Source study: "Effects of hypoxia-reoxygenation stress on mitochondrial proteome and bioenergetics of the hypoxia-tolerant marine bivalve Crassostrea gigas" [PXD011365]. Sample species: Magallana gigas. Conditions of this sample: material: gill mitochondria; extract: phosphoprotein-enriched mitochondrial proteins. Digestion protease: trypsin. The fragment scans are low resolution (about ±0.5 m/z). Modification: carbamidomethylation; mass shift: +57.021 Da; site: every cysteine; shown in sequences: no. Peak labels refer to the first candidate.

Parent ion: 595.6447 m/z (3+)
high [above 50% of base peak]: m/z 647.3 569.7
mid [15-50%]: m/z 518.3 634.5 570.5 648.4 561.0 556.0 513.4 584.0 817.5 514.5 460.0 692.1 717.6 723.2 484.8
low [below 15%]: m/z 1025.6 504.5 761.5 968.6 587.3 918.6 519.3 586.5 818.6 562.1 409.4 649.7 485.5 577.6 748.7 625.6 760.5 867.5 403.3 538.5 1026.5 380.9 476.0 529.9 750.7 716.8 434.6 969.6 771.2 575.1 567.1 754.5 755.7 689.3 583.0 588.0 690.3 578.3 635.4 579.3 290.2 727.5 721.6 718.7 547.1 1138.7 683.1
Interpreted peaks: 290.2 [y2] | 403.3 [y3] | 518.3 [y4] | 647.3 [y5] | 760.5 [y6] | 380.9 [y6 2+] | 817.5 [y7] | 409.4 [y7 2+] | 918.6 [y8] | 460.0 [y8 2+] | 754.5 [b6] | 867.5 [b7] | 434.6 [b7 2+] | 968.6 [b8] | 484.8 [b8 2+] | 1025.6 [b9] | 513.4 [b9 2+] | 1138.7 [b10] | 569.7 [b10 2+] | 634.5 [b11 2+] | 692.1 [b12 2+] | 748.7 [b13 2+] | 504.5 [b9-H2O 2+] | 561.0 [b10-H2O 2+] | 519.3 [y4 isotope] | 648.4 [y5 isotope] | 818.6 [y7 isotope] | 969.6 [b8 isotope] | 1026.5 [b9 isotope]
Interpretation: LLHFQDLTGIEDIDR
How sure: almost certain
PTMs: none; Calculated mass: 1783.9105 Da; Error: +1.0 ppm; Cleavages seen: 8 of 14; Measured neutral mass: 1783.912 Da; Order not fixed by the main ion series: L1-D6, D14-R15